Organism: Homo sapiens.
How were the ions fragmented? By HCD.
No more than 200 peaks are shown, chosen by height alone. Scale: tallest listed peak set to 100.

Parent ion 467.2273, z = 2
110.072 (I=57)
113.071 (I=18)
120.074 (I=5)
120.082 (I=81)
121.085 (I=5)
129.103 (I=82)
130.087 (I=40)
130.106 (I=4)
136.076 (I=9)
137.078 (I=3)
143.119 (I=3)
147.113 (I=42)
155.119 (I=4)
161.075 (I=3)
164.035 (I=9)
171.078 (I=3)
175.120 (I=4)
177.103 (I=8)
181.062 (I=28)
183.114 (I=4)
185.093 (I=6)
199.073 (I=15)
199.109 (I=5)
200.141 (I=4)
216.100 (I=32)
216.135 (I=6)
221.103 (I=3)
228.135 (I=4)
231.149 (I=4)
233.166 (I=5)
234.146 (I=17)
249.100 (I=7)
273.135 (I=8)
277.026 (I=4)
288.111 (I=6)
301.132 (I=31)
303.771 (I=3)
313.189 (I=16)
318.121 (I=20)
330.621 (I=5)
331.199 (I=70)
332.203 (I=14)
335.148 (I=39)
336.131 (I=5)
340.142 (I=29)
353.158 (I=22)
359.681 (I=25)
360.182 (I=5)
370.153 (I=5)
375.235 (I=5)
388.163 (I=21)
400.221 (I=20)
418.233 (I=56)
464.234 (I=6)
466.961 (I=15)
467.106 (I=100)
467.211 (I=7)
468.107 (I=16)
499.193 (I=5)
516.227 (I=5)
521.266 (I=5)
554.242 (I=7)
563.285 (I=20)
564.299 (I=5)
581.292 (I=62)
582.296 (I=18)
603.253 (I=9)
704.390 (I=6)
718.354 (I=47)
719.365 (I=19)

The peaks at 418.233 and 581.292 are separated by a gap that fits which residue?
The gap comes to 163.059. The residue that fits is tyrosine (Y), residue mass 163.063.

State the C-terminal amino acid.
K (lysine).

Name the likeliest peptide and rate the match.
1) SQHYSPSK	99%

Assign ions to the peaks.
ion	m/z
y1	147.113
y2	234.146
y3	331.199
y4	418.233
y5	581.292
y6	718.354
y6^2+	359.681
b2	216.100
b3	353.158
b4	516.227
b5	603.253
y1-H2O	129.103
y1-NH3	130.087
y2-H2O	216.135
y3-H2O	313.189
y4-H2O	400.221
y5-H2O	563.285
b2-NH3	199.073
b3-H2O	335.148
b3-NH3	336.131
b4-NH3	499.193
int. SP	185.093
int. HY-CO	273.135
int. HY	301.132
int. HYS-H2O	370.153
int. HYS	388.163
Imm-H	110.072
Imm-Y	136.076
y1-H2O isotope	130.106
y3 isotope	332.203
y6^2+ isotope	360.182
y5 isotope	582.296

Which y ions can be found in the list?
y1, y2, y3, y4, y5 and y6.

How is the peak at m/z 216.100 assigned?
m/z 216.100 is assigned as b2, that is, the first 2 residues (SQ), charge 1+.

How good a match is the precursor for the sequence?
The m/z should be 467.2249 in theory, so the error is +5.2 ppm.